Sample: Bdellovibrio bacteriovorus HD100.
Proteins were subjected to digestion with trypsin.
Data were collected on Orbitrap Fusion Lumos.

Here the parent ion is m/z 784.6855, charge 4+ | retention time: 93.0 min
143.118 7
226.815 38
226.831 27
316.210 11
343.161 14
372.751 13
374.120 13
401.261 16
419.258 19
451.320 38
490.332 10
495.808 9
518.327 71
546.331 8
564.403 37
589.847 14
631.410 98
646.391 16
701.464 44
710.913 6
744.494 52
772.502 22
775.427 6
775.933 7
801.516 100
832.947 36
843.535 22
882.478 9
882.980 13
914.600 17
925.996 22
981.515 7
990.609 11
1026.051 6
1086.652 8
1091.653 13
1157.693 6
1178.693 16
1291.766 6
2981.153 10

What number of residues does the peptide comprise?
The peptide is 24 residues long.

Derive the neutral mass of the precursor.
It is 3134.713 Da, since (m/z − 1.00728) × 4 gives that value.

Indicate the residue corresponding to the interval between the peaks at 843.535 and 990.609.
Subtraction gives 147.074, which matches the residue mass of phenylalanine (F) (147.068).

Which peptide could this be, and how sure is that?
(+304.21)-NVLIGIGDAQSVDEELSTFAAHLK(+304.21)
Certainty: 0.99
Not ruled out: none close

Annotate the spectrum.
801.516  b5
631.410  b3
518.327  b2
744.494  b4
701.464  y3
451.320  y1
564.403  y2
832.947  y12(2+)
925.996  y14(2+)
772.502  y4
843.535  y5
419.258  b1
914.600  b6
646.391  y9(2+)
1178.693  y8
589.847  y8(2+)
343.161  internal GIGD
882.980  y13(2+) isotope
1091.653  y7
374.120  internal DEE
990.609  y6
490.332  a2
495.808  y6(2+)
882.478  y13(2+)
546.331  y7(2+)
1086.652  b8
775.933  y11(2+) isotope
981.515  y15-NH3(2+)
710.913  y10(2+)
1157.693  b9
1291.766  y9
775.427  y11(2+)

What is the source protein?
Endonuclease MutS2 (mutS, Q6MNH7), residues 368 to 391.

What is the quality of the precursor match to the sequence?
The expected m/z is 784.6850, making the error +0.6 ppm.